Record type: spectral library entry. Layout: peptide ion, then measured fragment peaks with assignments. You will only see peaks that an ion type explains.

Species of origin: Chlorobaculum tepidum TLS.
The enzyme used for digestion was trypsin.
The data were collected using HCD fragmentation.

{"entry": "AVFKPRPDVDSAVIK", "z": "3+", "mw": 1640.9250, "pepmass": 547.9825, "mass_to_charge": [260.197, 318.182, 456.258, 466.241, 491.281, 517.335, 563.307, 597.816, 598.836, 606.822, 633.335, 642.341, 662.883, 680.337, 691.874, 692.371, 731.430, 736.417, 943.509, 1184.643, 1212.636, 1255.684, 1283.675, 1354.746, 1382.743], "int": [344, 63, 89, 80, 68, 108, 97, 76, 1000, 436, 112, 275, 299, 110, 82, 83, 63, 870, 63, 154, 365, 75, 226, 72, 95], "ann": ["y2", "b3", "b8(2+)", "PRPD internal", "y13(3+)", "y5", "b10(2+)", "b11-18(2+)", "y11(2+)", "b11(2+)", "b12-18(2+)", "b12(2+)", "y12(2+)", "PRPDVD internal", "b13(2+)", "b13(2+) isotope", "y7", "y13(2+)", "y9", "a11", "b11", "a12", "b12", "a13", "b13"]}
P(correct): 0.99

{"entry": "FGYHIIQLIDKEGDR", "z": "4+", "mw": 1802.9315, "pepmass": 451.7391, "mass_to_charge": [199.180, 214.155, 223.155, 227.175, 242.149, 244.129, 251.150, 294.143, 301.130, 302.657, 347.167, 355.234, 358.151, 360.171, 416.711, 458.199, 471.234, 476.210, 477.221, 479.600, 492.292, 505.219, 528.277, 528.773, 552.961, 590.311, 593.827, 604.305, 618.303, 650.366, 702.306, 719.332, 731.389, 832.416, 945.499, 1073.558, 1186.640], "int": [318, 99, 230, 99, 200, 109, 110, 73, 108, 67, 448, 112, 456, 75, 134, 117, 203, 532, 182, 175, 96, 200, 143, 200, 154, 94, 115, 538, 243, 142, 78, 1000, 110, 358, 212, 118, 89], "ann": ["II-28 internal", "IQ-28 internal", "HI-28 internal", "II internal", "IQ internal", "DK internal", "HI internal", "y5-17(2+)", "YH internal", "y5(2+)", "y3", "IIQ internal", "GYH internal", "y6(2+)", "y7(2+)", "y4-18", "GYHI internal", "y4", "a4", "y12(3+)", "HIIQ internal", "b4", "y9-18(2+)", "y9-17(2+)", "y14(3+)", "a5", "y10(2+)", "y5", "b5", "y11(2+)", "y6-17", "y6", "b6", "y7", "y8", "y9", "y10"]}
P(correct): 0.99

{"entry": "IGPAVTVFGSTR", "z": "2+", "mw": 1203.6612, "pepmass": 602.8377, "mass_to_charge": [201.123, 226.118, 268.165, 311.207, 325.187, 339.202, 369.212, 420.220, 508.781, 517.785, 537.290, 546.298, 550.261, 567.288, 666.355, 767.404, 866.473, 937.509, 1034.562, 1091.584], "int": [22, 147, 139, 71, 145, 79, 27, 109, 44, 149, 25, 22, 38, 371, 272, 1000, 457, 236, 81, 127], "ann": ["VT internal", "GPA internal", "b3", "a4", "GPAV internal", "b4", "PAVT internal", "y4", "y10-18(2+)", "y10(2+)", "y11-18(2+)", "y11(2+)", "y5-17", "y5", "y6", "y7", "y8", "y9", "y10", "y11"]}
P(correct): 0.99